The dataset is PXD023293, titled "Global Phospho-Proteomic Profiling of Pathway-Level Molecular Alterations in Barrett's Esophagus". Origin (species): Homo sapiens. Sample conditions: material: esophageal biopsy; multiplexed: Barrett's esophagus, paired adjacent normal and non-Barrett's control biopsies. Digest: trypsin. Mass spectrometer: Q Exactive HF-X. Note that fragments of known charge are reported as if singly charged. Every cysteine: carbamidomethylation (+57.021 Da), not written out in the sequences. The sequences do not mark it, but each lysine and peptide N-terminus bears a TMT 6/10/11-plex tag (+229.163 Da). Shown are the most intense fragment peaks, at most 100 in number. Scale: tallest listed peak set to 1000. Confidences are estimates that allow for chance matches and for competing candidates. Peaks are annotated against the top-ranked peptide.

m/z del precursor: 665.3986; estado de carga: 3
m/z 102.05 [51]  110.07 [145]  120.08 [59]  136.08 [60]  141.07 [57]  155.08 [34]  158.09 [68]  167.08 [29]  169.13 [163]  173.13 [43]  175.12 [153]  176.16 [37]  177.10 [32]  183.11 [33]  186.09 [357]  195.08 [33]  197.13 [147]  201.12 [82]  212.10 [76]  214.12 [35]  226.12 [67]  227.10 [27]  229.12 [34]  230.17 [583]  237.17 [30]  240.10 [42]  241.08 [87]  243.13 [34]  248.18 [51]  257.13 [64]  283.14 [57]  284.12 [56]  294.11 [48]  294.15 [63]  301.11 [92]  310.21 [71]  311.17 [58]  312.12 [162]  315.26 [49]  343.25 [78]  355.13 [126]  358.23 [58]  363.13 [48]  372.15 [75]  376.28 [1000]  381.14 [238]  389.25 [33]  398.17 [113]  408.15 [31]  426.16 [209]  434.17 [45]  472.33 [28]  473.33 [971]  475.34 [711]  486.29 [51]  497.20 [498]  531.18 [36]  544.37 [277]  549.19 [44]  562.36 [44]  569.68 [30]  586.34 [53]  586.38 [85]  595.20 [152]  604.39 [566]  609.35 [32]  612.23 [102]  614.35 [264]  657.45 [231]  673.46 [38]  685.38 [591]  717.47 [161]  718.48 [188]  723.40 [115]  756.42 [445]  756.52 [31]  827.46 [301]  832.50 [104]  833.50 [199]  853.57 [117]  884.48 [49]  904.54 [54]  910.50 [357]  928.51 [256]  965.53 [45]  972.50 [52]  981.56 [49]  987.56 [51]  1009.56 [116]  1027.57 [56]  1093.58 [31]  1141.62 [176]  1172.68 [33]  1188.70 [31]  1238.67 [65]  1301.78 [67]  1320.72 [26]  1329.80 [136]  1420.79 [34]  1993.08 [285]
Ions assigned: y(1) 376.28, y(2) 473.33, y(2)^2 237.17, y(3) 544.37, y(4) 657.45, y(5) 756.52, y(6) 853.57, b(1) 358.23, b(2) 486.29, b(3) 614.35, b(4) 685.38, b(5) 756.42, b(6) 827.46, b(7) 928.51, b(8) 1027.57, b(9) 1141.62, b(10) 1238.67, b(7)-H2O 910.50, b(8)-H2O 1009.56, b(11)-NH3 1320.72, int. AAA 214.12, int. PVL 310.21, int. VNP 311.17, tag ion 230.17
Peptide candidates:
#1 QQQAAATVNPVLAPK, confident, 99%
Modifications: only the fixed ones
Formula: C83[13C]8H154N22[15N]2O25
Bond coverage: 14 of 14
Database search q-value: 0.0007
Protein match: Ankyrin repeat domain-containing protein 35 (ANKRD35, Q8N283)
Organism: Homo sapiens
Order not fixed by the main ion series: none